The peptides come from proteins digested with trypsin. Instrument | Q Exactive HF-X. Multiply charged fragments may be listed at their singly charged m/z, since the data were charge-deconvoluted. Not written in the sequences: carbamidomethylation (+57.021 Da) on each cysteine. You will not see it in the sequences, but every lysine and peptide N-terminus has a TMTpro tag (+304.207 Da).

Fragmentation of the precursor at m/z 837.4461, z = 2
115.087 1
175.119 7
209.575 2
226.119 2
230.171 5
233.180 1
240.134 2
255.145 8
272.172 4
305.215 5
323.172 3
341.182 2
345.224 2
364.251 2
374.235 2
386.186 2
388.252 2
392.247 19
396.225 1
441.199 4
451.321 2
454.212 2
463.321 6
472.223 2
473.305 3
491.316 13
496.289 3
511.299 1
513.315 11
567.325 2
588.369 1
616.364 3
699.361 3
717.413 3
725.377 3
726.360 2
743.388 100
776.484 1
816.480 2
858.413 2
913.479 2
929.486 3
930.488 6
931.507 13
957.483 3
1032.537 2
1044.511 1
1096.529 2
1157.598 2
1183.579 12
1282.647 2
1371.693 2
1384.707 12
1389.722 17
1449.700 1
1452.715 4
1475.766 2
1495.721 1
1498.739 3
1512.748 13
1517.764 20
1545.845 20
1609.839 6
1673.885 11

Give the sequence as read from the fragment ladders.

Precursor: m/z 837.4461; charge: 2+; neutral mass: 1672.878 Da.

y ladder (C-terminus first), start = water + proton (19.018):
y1 175.119: +156.101 = R
y2 272.172: +97.053 = P
y(n) 743.388: +471.216 = a stretch of undetermined residues
y(n) 858.413: +115.025 = D
y(n) 957.483: +99.070 = V
y(n) 1183.579: +226.096 = a gap that fits E + P (order open)
y(n) 1282.647: +99.068 = V
Last y ion to whole peptide (MH+): 391.24 = S with the terminal +304.21

From a start of one proton (1.007), the b ions read from the N-terminal end:
b1 392.247: +391.240 = S with the terminal +304.21
b2 491.316: +99.069 = V
b3 588.369: +97.053 = P
b4 717.413: +129.044 = E
b5 816.480: +99.067 = V
b6 931.507: +115.027 = D

So far the sequence reads SVPEVD<gap 471.216>PR, with masses in place of the unread parts.

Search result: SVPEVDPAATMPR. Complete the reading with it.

- PAATM: calculated 471.215, observed 471.216
The whole peptide comes to 1672.878 Da, against 1672.878 measured.

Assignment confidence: very strong
Marked peaks:
- y1, 175.119
- y2, 272.172
- y7, 743.388
- y8, 858.413
- y9, 957.483
- y11, 1183.579
- y12, 1282.647
- b1, 392.247
- b2, 491.316
- b3, 588.369
- b4, 717.413
- b5, 816.480
- b6, 931.507
- y2-NH3, 255.145
- y3-NH3, 386.186
- y7-H2O, 725.377
- y7-NH3, 726.360
- b2-H2O, 473.305
- b11-H2O, 1384.707
- a1, 364.251
- a2, 463.321
- parent, 1673.885
- int. PAA, 240.134
- int. PAAT, 341.182
- int. PEVD, 441.199
- int. PAATM, 472.223
- whole tag, 305.215